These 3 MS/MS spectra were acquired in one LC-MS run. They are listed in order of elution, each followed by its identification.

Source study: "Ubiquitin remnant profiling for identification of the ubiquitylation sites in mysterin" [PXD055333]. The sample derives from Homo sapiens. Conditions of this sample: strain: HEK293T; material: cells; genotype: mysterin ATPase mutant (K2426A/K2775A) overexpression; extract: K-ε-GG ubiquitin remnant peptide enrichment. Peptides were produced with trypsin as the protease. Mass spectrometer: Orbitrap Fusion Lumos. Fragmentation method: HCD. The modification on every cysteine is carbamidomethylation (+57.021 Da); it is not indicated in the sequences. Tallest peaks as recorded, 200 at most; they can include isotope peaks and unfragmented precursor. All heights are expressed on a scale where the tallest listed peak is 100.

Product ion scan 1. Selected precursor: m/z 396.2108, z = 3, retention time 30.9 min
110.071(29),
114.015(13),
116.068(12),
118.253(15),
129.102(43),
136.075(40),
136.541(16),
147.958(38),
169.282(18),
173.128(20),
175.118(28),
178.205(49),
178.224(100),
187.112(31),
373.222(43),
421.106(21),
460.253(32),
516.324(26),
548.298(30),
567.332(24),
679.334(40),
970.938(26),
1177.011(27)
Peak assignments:
175.118: y1
187.112: y3++
373.222: y3
460.253: y4
Best match: K(gg)LNEQSPTR (confidence 90%)
Mods: a diglycine remnant of ubiquitin on K1; Mass error: +0.3 ppm; Matched intensity: 19%; Protein: Vesicle-trafficking protein SEC22b (SEC22B, O75396); Residues the ladder does not order: K1-Q5, P7-T8

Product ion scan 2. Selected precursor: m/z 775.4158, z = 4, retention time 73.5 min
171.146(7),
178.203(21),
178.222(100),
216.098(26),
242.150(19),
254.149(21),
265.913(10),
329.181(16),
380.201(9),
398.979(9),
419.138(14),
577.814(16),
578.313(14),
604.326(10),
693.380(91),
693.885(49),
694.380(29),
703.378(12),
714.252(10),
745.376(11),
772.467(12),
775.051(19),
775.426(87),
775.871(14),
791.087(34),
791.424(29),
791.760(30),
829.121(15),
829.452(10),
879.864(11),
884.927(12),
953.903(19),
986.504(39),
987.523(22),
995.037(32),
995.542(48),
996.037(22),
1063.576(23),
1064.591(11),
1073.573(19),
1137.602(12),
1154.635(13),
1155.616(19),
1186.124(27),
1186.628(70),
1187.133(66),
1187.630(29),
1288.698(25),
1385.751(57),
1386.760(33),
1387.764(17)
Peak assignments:
216.098: internal QS
242.150: internal LQ
254.149: b3-H2O
329.181: internal SLQ
693.380: y10++
693.885: y10++ iso1
772.467: y5
791.087: y19+++
791.424: y19+++ iso1
791.760: y19+++ iso2
995.037: y15++
995.542: y15++ iso1
996.037: y15++ iso2
1063.576: y7
1137.602: y18++
1186.124: y19++
1186.628: y19++ iso1
1187.133: y19++ iso2
1187.630: y19++ iso3
1288.698: y9
1385.751: y10
1386.760: y10 iso1
1387.764: y10 iso2
Best match: ASLQSQLPEGVPQHQLPPQYQK(gg)ILER (confidence 90%)
Mods: a diglycine remnant of ubiquitin on K22; Mass error: +1.0 ppm; Matched intensity: 57%; Protein: TGF-beta-activated kinase 1 and MAP3K7-binding protein 1 (TAB1, Q15750); Residues the ladder does not order: A1-L7, E9-V11, P12-L16, P18-Q19, Y20-Q21, K22-R26

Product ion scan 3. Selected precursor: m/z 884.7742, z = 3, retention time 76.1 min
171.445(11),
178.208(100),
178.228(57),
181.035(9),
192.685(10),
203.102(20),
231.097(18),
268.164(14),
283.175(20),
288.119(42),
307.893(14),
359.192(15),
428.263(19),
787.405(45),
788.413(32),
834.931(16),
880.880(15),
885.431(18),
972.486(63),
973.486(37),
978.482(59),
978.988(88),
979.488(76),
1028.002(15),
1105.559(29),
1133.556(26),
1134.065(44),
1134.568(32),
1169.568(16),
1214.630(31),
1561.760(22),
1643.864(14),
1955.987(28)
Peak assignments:
203.102: a2
231.097: b2
288.119: b3
428.263: y4
787.405: y7
788.413: y7 iso1
972.486: y9
973.486: y9 iso1
978.482: y17++
978.988: y17++ iso1
979.488: y17++ iso2
1028.002: y18++
1133.556: y21++
1134.065: y21++ iso1
1134.568: y21++ iso2
1214.630: y10
1955.987: y17
Best match: TEGVGPGVPGEVEMVK(gg)GQPFDVGPR (confidence 90%)
Mods: a diglycine remnant of ubiquitin on K16; Mass error: -0.2 ppm; Matched intensity: 64%; Protein: Mitogen-activated protein kinase 3 (MAPK3, P27361); Residues the ladder does not order: T1-E2, G5-G7, P9-V15, G17-Q18, P19-D21, V22-R25